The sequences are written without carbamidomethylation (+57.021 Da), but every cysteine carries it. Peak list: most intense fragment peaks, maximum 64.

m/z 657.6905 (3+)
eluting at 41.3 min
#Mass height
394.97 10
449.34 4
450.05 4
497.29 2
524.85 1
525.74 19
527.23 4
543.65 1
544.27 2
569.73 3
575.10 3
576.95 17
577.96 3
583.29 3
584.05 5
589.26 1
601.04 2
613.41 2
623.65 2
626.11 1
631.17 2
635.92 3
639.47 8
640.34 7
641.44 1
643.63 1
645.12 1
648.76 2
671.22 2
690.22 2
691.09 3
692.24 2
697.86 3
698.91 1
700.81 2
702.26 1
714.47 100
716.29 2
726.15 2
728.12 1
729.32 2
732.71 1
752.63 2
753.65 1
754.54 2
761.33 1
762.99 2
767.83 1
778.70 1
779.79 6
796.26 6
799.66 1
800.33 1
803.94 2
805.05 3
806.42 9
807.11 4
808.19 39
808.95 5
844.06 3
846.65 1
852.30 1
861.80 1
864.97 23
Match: EIIGMPEDIKESIQQLK
Posterior probability: 0.99
Mods: none; Precursor error: +5.2 ppm; Matched intensity: 51%; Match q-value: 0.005; Precursor neutral mass: 1970.050 Da; Residues the ladder does not order: E1-I2, G4-M5, P6-E11, S12-K17
Interpreted peaks:
y6	716.29
y12^2+	714.47
y14^2+	808.19
y15^2+	864.97
y15^3+	576.95

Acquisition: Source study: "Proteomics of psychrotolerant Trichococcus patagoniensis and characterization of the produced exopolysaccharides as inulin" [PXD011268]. The sample under study is from Trichococcus patagoniensis. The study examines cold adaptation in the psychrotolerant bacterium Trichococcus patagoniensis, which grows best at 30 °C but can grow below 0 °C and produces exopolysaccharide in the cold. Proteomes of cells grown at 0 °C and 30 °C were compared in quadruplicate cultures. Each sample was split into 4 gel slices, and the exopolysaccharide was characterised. Cleavage enzyme: trypsin. Precursors were fragmented using CID; instrument: LTQ Orbitrap. Fragment tolerance: 0.5 m/z.